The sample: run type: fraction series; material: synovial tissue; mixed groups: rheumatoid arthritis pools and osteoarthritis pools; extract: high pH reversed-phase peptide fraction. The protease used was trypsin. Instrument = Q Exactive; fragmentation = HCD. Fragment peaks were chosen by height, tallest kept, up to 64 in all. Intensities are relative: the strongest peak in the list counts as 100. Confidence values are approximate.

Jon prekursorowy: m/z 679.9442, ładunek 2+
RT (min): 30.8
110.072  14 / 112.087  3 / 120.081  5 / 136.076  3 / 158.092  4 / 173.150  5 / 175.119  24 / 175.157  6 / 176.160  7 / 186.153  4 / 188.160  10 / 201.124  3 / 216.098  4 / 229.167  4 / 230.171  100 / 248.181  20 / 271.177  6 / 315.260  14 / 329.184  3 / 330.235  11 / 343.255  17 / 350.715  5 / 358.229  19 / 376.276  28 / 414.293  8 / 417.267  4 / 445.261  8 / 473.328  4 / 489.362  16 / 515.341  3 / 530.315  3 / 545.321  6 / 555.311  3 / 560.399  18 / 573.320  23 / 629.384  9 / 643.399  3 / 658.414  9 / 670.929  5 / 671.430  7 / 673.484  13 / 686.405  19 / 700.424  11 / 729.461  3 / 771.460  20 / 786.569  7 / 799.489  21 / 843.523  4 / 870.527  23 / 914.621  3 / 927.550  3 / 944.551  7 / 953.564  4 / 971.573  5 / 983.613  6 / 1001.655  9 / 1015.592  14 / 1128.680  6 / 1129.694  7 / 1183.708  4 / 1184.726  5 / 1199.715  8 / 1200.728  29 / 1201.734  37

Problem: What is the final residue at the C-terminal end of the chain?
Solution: Lysine (K).

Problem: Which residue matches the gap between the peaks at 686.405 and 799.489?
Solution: The two peaks differ by 113.084; this matches leucine or isoleucine (L/I), residue mass 113.084.

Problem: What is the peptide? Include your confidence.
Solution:
#1 [TMT6plex]-QSQLLALK[TMT6plex]: secure, 99%

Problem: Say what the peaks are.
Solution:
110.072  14 [none] / 112.087  3 [none] / 120.081  5 [none] / 136.076  3 [none] / 158.092  4 [none] / 173.150  5 [none] / 175.119  24 [none] / 175.157  6 [none] / 176.160  7 [none] / 186.153  4 [none] / 188.160  10 [none] / 201.124  3 [none] / 216.098  4 [none] / 229.167  4 [none] / 230.171  100 [cleaved tag] / 248.181  20 [none] / 271.177  6 [none] / 315.260  14 [none] / 329.184  3 [SQL internal] / 330.235  11 [a1] / 343.255  17 [none] / 350.715  5 [none] / 358.229  19 [b1] / 376.276  28 [y1] / 414.293  8 [none] / 417.267  4 [a2] / 445.261  8 [b2] / 473.328  4 [none] / 489.362  16 [y2] / 515.341  3 [none] / 530.315  3 [none] / 545.321  6 [a3] / 555.311  3 [b3-H2O] / 560.399  18 [y3] / 573.320  23 [b3] / 629.384  9 [none] / 643.399  3 [none] / 658.414  9 [a4] / 670.929  5 [none] / 671.430  7 [precursor-NH3^2+] / 673.484  13 [y4] / 686.405  19 [b4] / 700.424  11 [none] / 729.461  3 [none] / 771.460  20 [none] / 786.569  7 [y5] / 799.489  21 [b5] / 843.523  4 [none] / 870.527  23 [b6] / 914.621  3 [y6] / 927.550  3 [none] / 944.551  7 [none] / 953.564  4 [none] / 971.573  5 [none] / 983.613  6 [b7] / 1001.655  9 [y7] / 1015.592  14 [none] / 1128.680  6 [none] / 1129.694  7 [none] / 1183.708  4 [none] / 1184.726  5 [none] / 1199.715  8 [none] / 1200.728  29 [none] / 1201.734  37 [none]

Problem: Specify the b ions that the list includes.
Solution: b1, b2, b3, b4, b5, b6 and b7.

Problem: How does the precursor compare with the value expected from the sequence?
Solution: The deviation from the calculated m/z of 679.9422 is +2.9 ppm.

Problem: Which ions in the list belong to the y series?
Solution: y1, y2, y3, y4, y5, y6 and y7.

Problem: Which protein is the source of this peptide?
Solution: CDK5 regulatory subunit-associated protein 3 (CDK5RAP3, Q96JB5), residues 443 to 450.